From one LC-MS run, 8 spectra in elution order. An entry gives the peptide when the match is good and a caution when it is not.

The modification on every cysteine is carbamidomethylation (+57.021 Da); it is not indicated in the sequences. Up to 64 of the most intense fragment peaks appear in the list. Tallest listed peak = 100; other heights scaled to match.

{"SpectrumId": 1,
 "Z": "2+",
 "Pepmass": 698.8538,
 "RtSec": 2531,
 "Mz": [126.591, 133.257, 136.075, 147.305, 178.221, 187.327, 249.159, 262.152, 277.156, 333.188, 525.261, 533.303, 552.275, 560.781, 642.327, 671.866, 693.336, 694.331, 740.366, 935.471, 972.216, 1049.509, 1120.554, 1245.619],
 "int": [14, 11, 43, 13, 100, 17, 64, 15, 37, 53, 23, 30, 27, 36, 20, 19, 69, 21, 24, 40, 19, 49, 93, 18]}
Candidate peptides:
- YLANK(gg)CSIASR [firm]
Intensity explained: 64% | Source protein: Nucleolar protein 56 (NOP56, O00567) | Protein's organism: Homo sapiens
Matched peaks: 1120.554 is y9; 693.336 is y6; 249.159 is a2; 333.188 is y3; 1049.509 is y8; 136.075 is Y immonium; 935.471 is y7; 277.156 is b2; 560.781 is y9²⁺; 533.303 is y5; 525.261 is y8²⁺; 262.152 is y2

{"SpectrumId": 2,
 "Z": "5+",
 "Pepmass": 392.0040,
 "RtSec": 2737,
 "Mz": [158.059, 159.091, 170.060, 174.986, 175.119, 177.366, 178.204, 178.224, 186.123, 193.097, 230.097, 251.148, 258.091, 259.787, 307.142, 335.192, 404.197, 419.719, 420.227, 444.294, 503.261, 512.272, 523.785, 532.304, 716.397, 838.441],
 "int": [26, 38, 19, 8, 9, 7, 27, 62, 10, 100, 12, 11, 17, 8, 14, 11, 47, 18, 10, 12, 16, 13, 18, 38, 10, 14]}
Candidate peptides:
- GYWGNK(gg)IGKPHTVPCK [good]
Intensity explained: 52% | Source protein: Small ribosomal subunit protein uS5 (RPS2, P15880) | Protein's organism: Homo sapiens
Matched peaks: 193.097 is a2; 404.197 is y3; 159.091 is W immonium; 419.719 is y7²⁺; 258.091 is internal-PC; 503.261 is y4; 307.142 is y2; 838.441 is y7; 512.272 is y9²⁺; 230.097 is internal-PC-CO; 186.123 is internal-GK

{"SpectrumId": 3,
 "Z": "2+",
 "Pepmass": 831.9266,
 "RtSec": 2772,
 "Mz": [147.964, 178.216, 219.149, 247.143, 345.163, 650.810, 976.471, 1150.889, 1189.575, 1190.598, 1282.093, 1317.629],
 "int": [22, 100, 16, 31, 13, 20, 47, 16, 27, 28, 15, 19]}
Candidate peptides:
- FVVQNVSAQK(gg)DGEK [fair]
- FVVQNVSAQKDGEK(gg) [speculative]
Source protein: Heat shock protein 105 kDa (HSPH1, Q92598) | Protein's organism: Homo sapiens
Matched peaks (first sequence): 976.471 is y8; 247.143 is b2; 1189.575 is y10; 650.810 is y11-NH3²⁺; 1317.629 is y11; 219.149 is a2

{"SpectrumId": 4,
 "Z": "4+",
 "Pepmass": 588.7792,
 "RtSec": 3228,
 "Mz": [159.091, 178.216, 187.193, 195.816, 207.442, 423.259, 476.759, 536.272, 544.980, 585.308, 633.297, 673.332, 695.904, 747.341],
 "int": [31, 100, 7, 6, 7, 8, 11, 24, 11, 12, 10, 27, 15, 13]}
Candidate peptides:
- K(gg)LGEMWNNTAADDKQPYEK [tentative]
Matched peaks: 159.091 is W immonium; 673.332 is b5; 536.272 is y4; 747.341 is y13²⁺; 633.297 is y11²⁺

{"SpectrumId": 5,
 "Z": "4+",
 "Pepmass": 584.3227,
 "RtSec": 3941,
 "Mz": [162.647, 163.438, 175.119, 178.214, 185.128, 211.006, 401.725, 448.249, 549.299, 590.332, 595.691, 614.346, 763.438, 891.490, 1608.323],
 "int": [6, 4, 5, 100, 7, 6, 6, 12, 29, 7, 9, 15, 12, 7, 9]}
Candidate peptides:
- KKEEVPEFTK(gg)IQTLTSSVR [good]
Intensity explained: 35% | Source protein: NADPH--cytochrome P450 reductase (POR, P16435) | Protein's organism: Homo sapiens
Matched peaks: 549.299 is y5; 614.346 is b5; 763.438 is y7; 448.249 is y4; 891.490 is y8; 175.119 is y1

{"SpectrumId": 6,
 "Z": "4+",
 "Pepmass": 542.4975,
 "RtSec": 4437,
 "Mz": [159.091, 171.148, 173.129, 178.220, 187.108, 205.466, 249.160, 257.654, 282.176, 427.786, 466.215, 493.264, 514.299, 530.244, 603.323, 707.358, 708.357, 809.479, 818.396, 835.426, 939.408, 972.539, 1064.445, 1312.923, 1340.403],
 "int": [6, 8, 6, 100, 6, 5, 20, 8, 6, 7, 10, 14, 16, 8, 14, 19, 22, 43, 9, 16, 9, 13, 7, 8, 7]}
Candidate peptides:
- FERPMDYYEDLK(gg)MGMK [tentative]
Matched peaks: 708.357 is y5; 466.215 is y4; 939.408 is b7

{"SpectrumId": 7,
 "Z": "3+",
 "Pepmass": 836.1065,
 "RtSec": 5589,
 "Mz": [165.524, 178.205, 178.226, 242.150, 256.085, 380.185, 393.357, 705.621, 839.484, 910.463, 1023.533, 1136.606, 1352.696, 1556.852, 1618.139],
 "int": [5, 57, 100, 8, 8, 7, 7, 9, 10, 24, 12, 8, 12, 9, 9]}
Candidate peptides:
- VAALENQISEVSELLGTYEK(gg)AK [tentative]
Matched peaks: 910.463 is y7; 1352.696 is y11; 1023.533 is y8; 242.150 is b3; 1136.606 is b11-H2O

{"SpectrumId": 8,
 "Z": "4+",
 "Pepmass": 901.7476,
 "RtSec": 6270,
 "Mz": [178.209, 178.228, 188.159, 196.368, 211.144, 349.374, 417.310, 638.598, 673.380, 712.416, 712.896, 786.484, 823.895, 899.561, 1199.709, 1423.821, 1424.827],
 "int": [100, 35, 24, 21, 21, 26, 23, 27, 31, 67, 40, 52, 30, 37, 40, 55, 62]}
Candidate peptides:
- TM(ox)VSQQEK(gg)GIEGVQVIPLIPGAGEIIIADNIIK [tentative]
Matched peaks: 712.416 is y14²⁺; 1424.827 is y14 iso1; 1423.821 is y14; 786.484 is y7; 899.561 is y8

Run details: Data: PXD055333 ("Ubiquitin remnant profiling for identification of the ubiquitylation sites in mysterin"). Source species: Homo sapiens. Conditions of this sample: strain: HEK293T; material: cells; genotype: mysterin wild type overexpression; extract: K-ε-GG ubiquitin remnant peptide enrichment. The protein sample was treated with trypsin for digestion. Instrument and fragmentation method: Orbitrap Fusion Lumos, HCD.